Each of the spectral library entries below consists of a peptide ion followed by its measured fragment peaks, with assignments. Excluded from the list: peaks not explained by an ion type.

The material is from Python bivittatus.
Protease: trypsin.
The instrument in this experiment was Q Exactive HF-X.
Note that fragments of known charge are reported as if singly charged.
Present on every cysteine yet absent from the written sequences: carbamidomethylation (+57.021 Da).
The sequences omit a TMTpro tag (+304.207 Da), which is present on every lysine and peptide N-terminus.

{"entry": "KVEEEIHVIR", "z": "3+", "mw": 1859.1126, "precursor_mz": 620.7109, "mzs": [110.072, 175.119, 305.214, 524.331, 637.415, 737.516, 895.500, 1024.542, 1123.611, 1223.713, 1336.796, 1445.860, 1473.856, 1860.119], "intensities": [17, 25, 6, 5, 10, 5, 8, 7, 11, 21, 24, 5, 17, 100], "ion": ["imm H", "y1", "tag ion", "y4", "y5", "b1", "y7", "y8", "y9", "b5", "b6", "a7", "b7", "precursor"]}
Match confidence: 99%

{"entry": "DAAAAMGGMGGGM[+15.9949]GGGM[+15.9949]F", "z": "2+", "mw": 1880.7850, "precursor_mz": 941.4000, "mzs": [172.072, 205.064, 249.123, 262.086, 305.215, 313.122, 319.107, 420.188, 420.242, 484.186, 491.278, 562.316, 633.353, 704.390, 835.430, 892.452, 949.474, 1052.518, 1080.514, 1137.535, 1194.556, 1251.580], "intensities": [10, 21, 13, 14, 23, 19, 31, 9, 31, 11, 22, 48, 64, 100, 50, 26, 81, 12, 27, 24, 17, 20], "ion": ["int. GGG", "int. GM[+15.9949]", "y2-CH4SO", "int. GGM[+15.9949]", "tag ion", "y2", "int. GGGM[+15.9949]", "y5-CH4SO", "b1", "y5", "b2", "b3", "b4", "b5", "b6", "b7", "b8", "a9", "b9", "b10", "b11", "b12"]}
Match confidence: 99%

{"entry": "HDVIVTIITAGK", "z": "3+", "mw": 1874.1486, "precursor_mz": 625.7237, "mzs": [110.072, 187.144, 215.139, 305.214, 434.764, 442.274, 451.320, 476.282, 485.288, 508.341, 557.300, 579.379, 628.374, 656.368, 680.426, 741.457, 769.452, 793.510, 951.558], "intensities": [25, 6, 7, 10, 6, 4, 18, 49, 7, 47, 34, 25, 22, 100, 32, 15, 68, 13, 5], "ion": ["imm H", "int. TI-CO", "int. TI", "tag ion", "b5++", "b1", "y1", "b6-H2O++", "b6++", "y2", "b2", "y3", "a3", "b3", "y4", "a4", "b4", "y5", "b6-H2O"]}
Match confidence: 99%